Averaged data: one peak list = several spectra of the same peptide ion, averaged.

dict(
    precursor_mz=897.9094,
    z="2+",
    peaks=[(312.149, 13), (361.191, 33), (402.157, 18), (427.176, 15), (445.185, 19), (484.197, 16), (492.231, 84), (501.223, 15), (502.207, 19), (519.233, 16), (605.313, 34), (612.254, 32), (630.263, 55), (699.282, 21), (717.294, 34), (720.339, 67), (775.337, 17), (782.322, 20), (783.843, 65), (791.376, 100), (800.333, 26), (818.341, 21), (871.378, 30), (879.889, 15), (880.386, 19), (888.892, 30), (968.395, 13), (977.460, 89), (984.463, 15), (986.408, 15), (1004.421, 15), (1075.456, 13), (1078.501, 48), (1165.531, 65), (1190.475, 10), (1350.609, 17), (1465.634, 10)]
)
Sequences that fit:
1. EVTDGQSTWADIMWR: 99%
Elemental formula: C78H115N21O26S
Monoisotopic mass: 1793.8043 Da
Bonds covered: 12 of 14
Peaks accounted for: 791.376 = y6; 977.460 = y7; 492.231 = y3; 720.339 = y5; 783.843 = y13^2; 1165.531 = y9; 630.263 = b6; 1078.501 = y8; 605.313 = y4; 717.294 = b7; 361.191 = y2; 612.254 = b6-18; 888.892 = prec-18^2; 800.333 = b8-18; 818.341 = b8; 699.282 = b7-18; 445.185 = b4; 502.207 = b5; 402.157 = internal TDGQ; 775.337 = y13-17^2; 1350.609 = y11; 484.197 = b5-18; 427.176 = b4-18; 986.408 = b9-18; 1004.421 = b9; 312.149 = b3-18; 1075.456 = b10; 1465.634 = y12; 1190.475 = b11

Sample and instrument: The sample was prepared from Zea mays. Frag. method: CID.